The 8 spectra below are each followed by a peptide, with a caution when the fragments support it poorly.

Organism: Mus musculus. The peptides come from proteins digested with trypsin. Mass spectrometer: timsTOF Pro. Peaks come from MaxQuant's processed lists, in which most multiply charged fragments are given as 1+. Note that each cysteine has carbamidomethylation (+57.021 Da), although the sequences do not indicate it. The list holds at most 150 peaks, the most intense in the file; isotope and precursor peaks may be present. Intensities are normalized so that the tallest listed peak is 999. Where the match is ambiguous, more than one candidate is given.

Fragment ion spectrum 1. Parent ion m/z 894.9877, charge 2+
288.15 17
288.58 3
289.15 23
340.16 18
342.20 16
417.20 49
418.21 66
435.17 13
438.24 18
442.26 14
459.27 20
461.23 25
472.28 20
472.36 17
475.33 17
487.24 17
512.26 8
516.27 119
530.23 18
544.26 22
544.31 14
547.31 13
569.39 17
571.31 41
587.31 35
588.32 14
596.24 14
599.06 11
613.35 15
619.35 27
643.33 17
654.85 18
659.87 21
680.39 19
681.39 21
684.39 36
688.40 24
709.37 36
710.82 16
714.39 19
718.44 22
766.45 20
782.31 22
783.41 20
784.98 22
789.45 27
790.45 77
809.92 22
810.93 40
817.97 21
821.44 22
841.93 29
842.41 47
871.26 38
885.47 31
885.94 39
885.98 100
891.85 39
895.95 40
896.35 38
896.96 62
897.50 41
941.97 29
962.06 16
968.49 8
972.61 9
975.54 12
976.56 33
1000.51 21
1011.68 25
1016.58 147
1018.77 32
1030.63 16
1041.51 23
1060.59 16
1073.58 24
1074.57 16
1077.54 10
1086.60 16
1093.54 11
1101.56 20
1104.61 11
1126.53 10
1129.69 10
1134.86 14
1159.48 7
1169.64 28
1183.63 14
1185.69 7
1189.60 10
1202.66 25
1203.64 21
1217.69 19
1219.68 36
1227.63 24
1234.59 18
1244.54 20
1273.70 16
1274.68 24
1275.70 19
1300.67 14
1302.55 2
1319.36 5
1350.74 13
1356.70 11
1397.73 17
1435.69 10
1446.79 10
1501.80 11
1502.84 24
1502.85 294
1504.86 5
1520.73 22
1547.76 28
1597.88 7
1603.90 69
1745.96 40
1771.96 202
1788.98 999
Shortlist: {"SK[+72.0211]EVAWNLTSVDLVR": "40%"}
Peak labels:
m/z 288.15: b2
m/z 417.20: b3
m/z 516.27: b4
m/z 587.31: b5
m/z 688.40: y6
m/z 789.45: y7
m/z 885.98: p-H2O²⁺
m/z 1000.51: b8
m/z 1016.58: y9
m/z 1101.56: b9
m/z 1202.66: y10
m/z 1273.70: y11
m/z 1501.80: y13

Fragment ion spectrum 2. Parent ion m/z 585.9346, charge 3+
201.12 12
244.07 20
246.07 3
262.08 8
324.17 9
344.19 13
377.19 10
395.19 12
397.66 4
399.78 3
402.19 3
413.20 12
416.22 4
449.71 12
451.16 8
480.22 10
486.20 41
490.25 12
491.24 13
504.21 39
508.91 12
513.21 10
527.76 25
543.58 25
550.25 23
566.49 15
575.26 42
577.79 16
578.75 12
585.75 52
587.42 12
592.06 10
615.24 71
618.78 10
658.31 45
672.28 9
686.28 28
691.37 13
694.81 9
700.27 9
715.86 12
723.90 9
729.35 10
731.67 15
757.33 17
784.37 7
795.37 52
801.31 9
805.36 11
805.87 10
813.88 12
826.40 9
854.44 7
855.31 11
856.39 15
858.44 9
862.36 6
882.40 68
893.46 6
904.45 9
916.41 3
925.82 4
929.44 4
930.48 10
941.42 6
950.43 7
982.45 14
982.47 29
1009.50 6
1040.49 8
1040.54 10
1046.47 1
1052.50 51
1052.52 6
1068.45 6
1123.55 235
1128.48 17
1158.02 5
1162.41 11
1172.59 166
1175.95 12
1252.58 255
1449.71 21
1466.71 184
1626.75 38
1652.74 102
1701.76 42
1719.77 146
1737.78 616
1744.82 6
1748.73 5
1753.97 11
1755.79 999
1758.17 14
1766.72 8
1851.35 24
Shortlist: {"ECK[+86.0368]EAAVSHAGSMHR": "90%"}
Elemental formula: C70H114N24O25S2; Intensity explained: 54%; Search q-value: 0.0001; Order taken from the database: A10-R15
Peak labels:
m/z 324.17: internal VSH
m/z 486.20: b3-H2O
m/z 491.24: y9²⁺
m/z 504.21: b3
m/z 615.24: b4-H2O
m/z 658.31: y6
m/z 686.28: b5-H2O
m/z 757.33: b6-H2O
m/z 795.37: y7
m/z 805.36: y14-NH3²⁺
m/z 813.88: y14²⁺
m/z 856.39: b7-H2O
m/z 882.40: y8
m/z 1052.50: y10
m/z 1123.55: y11
m/z 1252.58: y12
m/z 1449.71: y13-NH3
m/z 1466.71: y13
m/z 1626.75: y14
m/z 1755.79: p

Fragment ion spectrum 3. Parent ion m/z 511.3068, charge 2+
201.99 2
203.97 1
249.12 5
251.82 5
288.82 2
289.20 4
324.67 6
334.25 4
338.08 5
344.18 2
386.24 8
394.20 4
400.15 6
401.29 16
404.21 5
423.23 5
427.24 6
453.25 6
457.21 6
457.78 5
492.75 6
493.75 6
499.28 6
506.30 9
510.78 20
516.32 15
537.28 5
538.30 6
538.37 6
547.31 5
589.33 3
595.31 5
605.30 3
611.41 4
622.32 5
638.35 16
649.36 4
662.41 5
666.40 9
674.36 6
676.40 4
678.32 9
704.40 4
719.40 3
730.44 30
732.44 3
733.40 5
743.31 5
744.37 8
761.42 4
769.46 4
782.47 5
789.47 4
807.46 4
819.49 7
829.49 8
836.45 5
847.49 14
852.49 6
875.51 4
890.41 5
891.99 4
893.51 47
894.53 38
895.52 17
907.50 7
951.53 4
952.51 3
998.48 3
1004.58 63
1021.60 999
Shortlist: {"KYK[+86.0368]DIIR": "40%"}
Peak labels:
m/z 401.29: y3
m/z 506.30: b3
m/z 516.32: y4
m/z 730.44: y5
m/z 829.49: b6-H2O
m/z 847.49: b6
m/z 875.51: y6-H2O
m/z 893.51: y6
m/z 1021.60: p

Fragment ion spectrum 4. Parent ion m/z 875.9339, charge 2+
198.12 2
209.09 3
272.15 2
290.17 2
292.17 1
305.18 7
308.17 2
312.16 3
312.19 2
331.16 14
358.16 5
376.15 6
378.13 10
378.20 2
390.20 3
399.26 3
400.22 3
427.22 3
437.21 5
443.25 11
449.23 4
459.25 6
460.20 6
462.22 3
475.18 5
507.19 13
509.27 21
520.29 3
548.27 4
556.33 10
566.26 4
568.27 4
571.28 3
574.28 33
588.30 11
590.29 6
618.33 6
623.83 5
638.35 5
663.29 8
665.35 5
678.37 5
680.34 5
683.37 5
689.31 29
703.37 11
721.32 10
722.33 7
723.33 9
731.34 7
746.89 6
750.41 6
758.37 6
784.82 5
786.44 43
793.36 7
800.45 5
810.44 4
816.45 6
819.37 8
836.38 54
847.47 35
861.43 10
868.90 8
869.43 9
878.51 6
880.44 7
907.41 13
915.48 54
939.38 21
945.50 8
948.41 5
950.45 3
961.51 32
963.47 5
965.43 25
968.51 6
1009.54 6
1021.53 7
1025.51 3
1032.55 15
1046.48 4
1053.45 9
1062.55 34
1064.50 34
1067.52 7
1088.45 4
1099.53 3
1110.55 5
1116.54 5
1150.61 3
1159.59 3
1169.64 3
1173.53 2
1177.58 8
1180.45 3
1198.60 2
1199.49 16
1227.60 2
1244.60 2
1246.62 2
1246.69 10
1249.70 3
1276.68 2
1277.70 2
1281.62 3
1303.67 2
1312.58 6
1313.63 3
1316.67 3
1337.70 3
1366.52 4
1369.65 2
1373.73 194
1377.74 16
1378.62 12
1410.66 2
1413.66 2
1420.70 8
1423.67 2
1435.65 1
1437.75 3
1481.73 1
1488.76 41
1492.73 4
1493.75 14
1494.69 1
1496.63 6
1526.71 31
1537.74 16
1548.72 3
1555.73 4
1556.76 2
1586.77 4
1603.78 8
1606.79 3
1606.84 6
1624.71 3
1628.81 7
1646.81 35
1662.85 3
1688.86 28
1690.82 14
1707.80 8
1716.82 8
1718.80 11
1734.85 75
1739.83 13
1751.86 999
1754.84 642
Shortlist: {"FDDPK[+86.0368]FEVIDKPQS": "90%"}
Elemental formula: C80H119N17O27; Intensity explained: 20%; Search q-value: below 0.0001; Order taken from the database: D10-K11, P12-S14
Peak labels:
m/z 331.16: y3
m/z 378.13: b3
m/z 449.23: y8-H2O²⁺
m/z 475.18: b4
m/z 574.28: y5
m/z 588.30: internal PK[+86.0368]FE
m/z 678.37: y11-H2O²⁺
m/z 689.31: b5
m/z 786.44: y7
m/z 800.45: internal PK[+86.0368]FEVI
m/z 836.38: b6
m/z 915.48: y8
m/z 965.43: b7
m/z 1046.48: b8-H2O
m/z 1062.55: y9
m/z 1064.50: b8
m/z 1177.58: b9
m/z 1276.68: y10
m/z 1373.73: y11
m/z 1420.70: b11
m/z 1488.76: y12
m/z 1586.77: y13-NH3
m/z 1603.78: y13

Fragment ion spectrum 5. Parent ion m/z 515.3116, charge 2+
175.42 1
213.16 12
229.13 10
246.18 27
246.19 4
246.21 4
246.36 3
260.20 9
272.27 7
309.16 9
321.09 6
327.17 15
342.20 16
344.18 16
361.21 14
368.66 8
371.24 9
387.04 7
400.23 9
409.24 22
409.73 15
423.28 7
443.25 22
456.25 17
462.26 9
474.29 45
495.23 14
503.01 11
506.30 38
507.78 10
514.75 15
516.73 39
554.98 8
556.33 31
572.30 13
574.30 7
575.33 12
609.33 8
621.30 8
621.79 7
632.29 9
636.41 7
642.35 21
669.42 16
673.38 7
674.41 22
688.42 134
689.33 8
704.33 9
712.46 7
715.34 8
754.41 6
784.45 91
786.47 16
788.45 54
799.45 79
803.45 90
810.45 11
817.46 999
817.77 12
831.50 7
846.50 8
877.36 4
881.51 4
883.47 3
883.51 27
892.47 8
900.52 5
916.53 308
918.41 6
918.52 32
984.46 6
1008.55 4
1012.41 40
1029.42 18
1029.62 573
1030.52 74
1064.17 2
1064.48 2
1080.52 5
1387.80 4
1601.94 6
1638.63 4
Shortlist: {"LVEK[+86.0368]LDVK": "90%"}
Elemental formula: C47H84N10O15; Intensity explained: 75%; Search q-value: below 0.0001; Order taken from the database: none
Peak labels:
m/z 213.16: b2
m/z 246.18: y2
m/z 342.20: b3
m/z 344.18: y3-NH3
m/z 361.21: y3
m/z 400.23: y6-H2O²⁺
m/z 409.24: y6²⁺
m/z 443.25: internal VEK[+86.0368]
m/z 474.29: y4
m/z 506.30: p-H2O²⁺
m/z 556.33: b4
m/z 669.42: b5
m/z 688.42: y5
m/z 784.45: b6
m/z 799.45: y6-H2O
m/z 817.46: y6
m/z 883.51: b7
m/z 916.53: y7
m/z 1029.62: p

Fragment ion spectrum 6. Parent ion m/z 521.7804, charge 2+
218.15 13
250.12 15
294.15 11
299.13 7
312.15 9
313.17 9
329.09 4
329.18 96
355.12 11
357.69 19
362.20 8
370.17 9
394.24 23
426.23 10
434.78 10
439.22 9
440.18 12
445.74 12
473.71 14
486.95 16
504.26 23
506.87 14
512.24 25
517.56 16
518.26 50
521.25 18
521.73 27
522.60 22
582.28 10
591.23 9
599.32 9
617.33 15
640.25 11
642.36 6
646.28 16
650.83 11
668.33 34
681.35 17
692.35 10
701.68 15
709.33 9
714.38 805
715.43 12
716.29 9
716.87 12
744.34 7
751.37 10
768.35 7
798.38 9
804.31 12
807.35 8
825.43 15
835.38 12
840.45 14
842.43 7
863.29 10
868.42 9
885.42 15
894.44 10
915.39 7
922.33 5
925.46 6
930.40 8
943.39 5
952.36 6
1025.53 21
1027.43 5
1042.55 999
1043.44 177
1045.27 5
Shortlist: no confident match

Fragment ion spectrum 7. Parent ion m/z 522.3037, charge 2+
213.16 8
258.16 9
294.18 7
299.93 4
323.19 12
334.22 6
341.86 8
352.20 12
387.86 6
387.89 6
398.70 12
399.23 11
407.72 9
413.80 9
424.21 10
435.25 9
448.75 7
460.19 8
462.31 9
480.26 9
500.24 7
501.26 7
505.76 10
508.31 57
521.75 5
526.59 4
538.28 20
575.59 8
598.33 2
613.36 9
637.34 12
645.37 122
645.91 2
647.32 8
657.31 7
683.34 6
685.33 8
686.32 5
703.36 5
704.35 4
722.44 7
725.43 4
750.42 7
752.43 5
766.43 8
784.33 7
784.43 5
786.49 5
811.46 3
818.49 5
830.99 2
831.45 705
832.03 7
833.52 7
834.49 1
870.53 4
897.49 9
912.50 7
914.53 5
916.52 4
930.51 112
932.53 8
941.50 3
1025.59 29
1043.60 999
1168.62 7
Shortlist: {"IVWHK[+86.0368]FK": "85%"}
Elemental formula: C53H78N12O10; Intensity explained: 85%; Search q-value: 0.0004; Order taken from the database: none
Peak labels:
m/z 213.16: b2
m/z 294.18: y2
m/z 323.19: y4²⁺
m/z 399.23: b3
m/z 508.31: y3
m/z 538.28: internal WHK[+86.0368]
m/z 637.34: internal VWHK[+86.0368]
m/z 645.37: y4
m/z 750.42: b5
m/z 831.45: y5
m/z 897.49: b6
m/z 930.51: y6
m/z 1043.60: p

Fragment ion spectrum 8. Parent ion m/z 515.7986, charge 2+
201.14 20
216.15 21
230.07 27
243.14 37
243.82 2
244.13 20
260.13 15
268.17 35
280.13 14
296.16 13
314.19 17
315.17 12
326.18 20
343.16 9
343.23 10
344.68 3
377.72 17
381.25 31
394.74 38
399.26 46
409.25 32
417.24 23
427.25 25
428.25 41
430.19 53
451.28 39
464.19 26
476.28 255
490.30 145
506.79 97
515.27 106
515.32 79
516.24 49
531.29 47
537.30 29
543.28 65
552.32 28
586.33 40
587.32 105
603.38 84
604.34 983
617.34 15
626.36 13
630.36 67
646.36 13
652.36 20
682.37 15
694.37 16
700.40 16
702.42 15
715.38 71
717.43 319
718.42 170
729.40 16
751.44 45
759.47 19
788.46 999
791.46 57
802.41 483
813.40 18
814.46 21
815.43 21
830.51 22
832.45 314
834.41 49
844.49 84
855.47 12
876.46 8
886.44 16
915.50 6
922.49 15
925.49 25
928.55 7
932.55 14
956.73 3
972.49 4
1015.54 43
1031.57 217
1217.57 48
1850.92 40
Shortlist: {"EIAIQK[+86.0368]SR": "90%"}
Elemental formula: C44H79N13O15; Intensity explained: 51%; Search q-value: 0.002; Order taken from the database: K6-R8
Peak labels:
m/z 243.14: b2
m/z 296.16: b3-H2O
m/z 394.74: y6²⁺
m/z 399.26: a4
m/z 409.25: b4-H2O
m/z 427.25: b4
m/z 451.28: y7²⁺
m/z 476.28: y3
m/z 506.79: p-H2O²⁺
m/z 537.30: b5-H2O
m/z 586.33: y4-H2O
m/z 587.32: y4-NH3
m/z 604.34: y4
m/z 700.40: y5-NH3
m/z 717.43: y5
m/z 751.44: b6-H2O
m/z 788.46: y6